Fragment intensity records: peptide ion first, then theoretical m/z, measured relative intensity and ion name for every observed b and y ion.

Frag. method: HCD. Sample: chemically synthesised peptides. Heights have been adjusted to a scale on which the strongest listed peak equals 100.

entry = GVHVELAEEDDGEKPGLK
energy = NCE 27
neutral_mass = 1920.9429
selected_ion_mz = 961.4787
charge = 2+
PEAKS
(294.156,97%) = b3
(393.224,47%) = b4
(414.271,100%) = y4
(522.267,50%) = b5
(542.366,19%) = y5
(635.351,47%) = b6
(706.388,40%) = b7
(728.430,32%) = y7
(835.431,25%) = b8
(843.457,27%) = y8
(883.434,47%) = y16²⁺
(888.426,15%) = b17²⁺
(964.473,15%) = b9
(1087.527,19%) = y10
(1194.527,24%) = b11
(1216.569,37%) = y11
(1287.606,37%) = y12
(1380.591,24%) = b13
(1400.690,43%) = y13
(1508.686,31%) = b14
(1529.733,64%) = y14
(1628.801,35%) = y15

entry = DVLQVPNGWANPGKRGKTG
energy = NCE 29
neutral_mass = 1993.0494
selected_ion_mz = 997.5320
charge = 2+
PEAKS
(215.103,47%) = b2
(328.187,62%) = b3
(362.203,4%) = y4
(456.245,100%) = b4
(518.305,7%) = y5
(555.314,39%) = b5
(614.831,11%) = y12²⁺
(720.379,87%) = y14²⁺
(769.913,26%) = y15²⁺
(800.474,43%) = y8
(833.942,7%) = y16²⁺
(890.484,18%) = y17²⁺
(909.492,7%) = b17²⁺
(914.517,14%) = y9
(940.018,21%) = y18²⁺
(985.554,20%) = y10
(1171.633,3%) = y11
(1228.655,24%) = y12
(1342.698,4%) = y13
(1439.750,74%) = y14

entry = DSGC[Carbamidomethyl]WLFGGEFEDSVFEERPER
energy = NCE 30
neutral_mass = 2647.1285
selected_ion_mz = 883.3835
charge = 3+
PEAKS
(175.119,7%) = y1
(203.066,3%) = b2
(401.214,4%) = y3
(420.118,9%) = b4
(557.315,4%) = y4
(574.788,17%) = y9²⁺
(606.198,5%) = b5
(632.302,4%) = y10²⁺
(686.358,3%) = y5
(696.823,2%) = y11²⁺
(719.282,6%) = b6
(770.357,9%) = y12²⁺
(834.879,4%) = y13²⁺
(863.389,18%) = y14²⁺
(891.900,76%) = y15²⁺
(965.434,100%) = y16²⁺
(1021.976,56%) = y17²⁺
(1115.016,27%) = y18²⁺
(1148.569,5%) = y9
(1223.542,4%) = y20²⁺

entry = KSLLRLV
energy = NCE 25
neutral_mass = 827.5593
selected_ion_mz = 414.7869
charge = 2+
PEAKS
(118.086,1%) = y1
(216.134,6%) = b2
(231.170,2%) = y2
(299.705,1%) = b5²⁺
(307.223,1%) = y5²⁺
(329.218,2%) = b3
(350.739,1%) = y6²⁺
(356.247,7%) = b6²⁺
(387.271,5%) = y3
(442.302,1%) = b4
(500.355,13%) = y4
(613.440,27%) = y5
(700.472,100%) = y6

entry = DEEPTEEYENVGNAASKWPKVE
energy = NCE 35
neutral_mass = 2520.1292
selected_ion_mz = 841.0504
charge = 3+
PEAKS
(148.060,15%) = y1
(245.077,100%) = b2
(247.129,10%) = y2
(374.119,9%) = b3
(375.224,11%) = y3
(472.277,64%) = y4
(593.814,5%) = y11²⁺
(643.349,3%) = y12²⁺
(658.356,22%) = y5
(700.370,4%) = y13²⁺
(764.891,3%) = y14²⁺
(786.451,6%) = y6
(846.423,5%) = y15²⁺
(873.483,10%) = y7
(910.944,2%) = y16²⁺
(944.520,9%) = y8
(975.466,3%) = y17²⁺
(1015.557,3%) = y9
(1025.990,3%) = y18²⁺
(1074.516,7%) = y19²⁺
(1129.600,3%) = y10
(1186.621,16%) = y11
(1285.690,4%) = y12
(1399.733,3%) = y13

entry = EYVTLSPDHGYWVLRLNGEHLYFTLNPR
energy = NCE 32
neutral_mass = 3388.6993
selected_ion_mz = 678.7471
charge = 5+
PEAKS
(175.119,16%) = y1
(272.172,17%) = y2
(293.113,49%) = b2
(374.211,2%) = y6²⁺
(386.215,16%) = y3
(392.182,5%) = b3
(493.229,3%) = b4
(499.299,25%) = y4
(512.285,3%) = y8²⁺
(580.814,11%) = y9²⁺
(600.346,63%) = y5
(606.305,3%) = b15³⁺
(606.313,3%) = b5
(693.345,10%) = b6
(747.415,100%) = y6
(764.408,6%) = y18³⁺
(783.415,19%) = y19³⁺
(829.101,26%) = y20³⁺
(867.443,18%) = y21³⁺
(899.794,37%) = y22³⁺
(910.478,98%) = y7
(928.805,32%) = y23³⁺
(966.500,10%) = y24³⁺
(1023.562,17%) = y8
(1064.576,8%) = y17²⁺
(1174.619,8%) = y19²⁺

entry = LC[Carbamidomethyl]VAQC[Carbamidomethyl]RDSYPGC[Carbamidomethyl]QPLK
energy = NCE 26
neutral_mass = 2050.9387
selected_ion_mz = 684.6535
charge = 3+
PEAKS
(147.113,3%) = y1
(260.197,1%) = y2
(274.122,30%) = b2
(357.250,7%) = y3
(373.190,6%) = b3
(400.210,20%) = y7²⁺
(444.228,2%) = b4
(481.742,1%) = y8²⁺
(485.308,1%) = y4
(502.226,1%) = b8²⁺
(545.742,3%) = b9²⁺
(572.286,1%) = b5
(627.274,2%) = b10²⁺
(645.339,1%) = y5
(660.822,2%) = y11²⁺
(675.800,1%) = b11²⁺
(702.360,4%) = y6
(740.837,8%) = y12²⁺
(799.413,33%) = y7
(804.867,13%) = y13²⁺
(840.385,60%) = y14²⁺
(848.355,1%) = b14²⁺
(889.919,100%) = y15²⁺
(896.882,1%) = b15²⁺
(953.424,1%) = b16²⁺
(962.476,2%) = y8
(969.935,25%) = y16²⁺
(1003.445,1%) = b8
(1049.508,1%) = y9
(1090.477,2%) = b9
(1164.535,1%) = y10
(1253.540,7%) = b10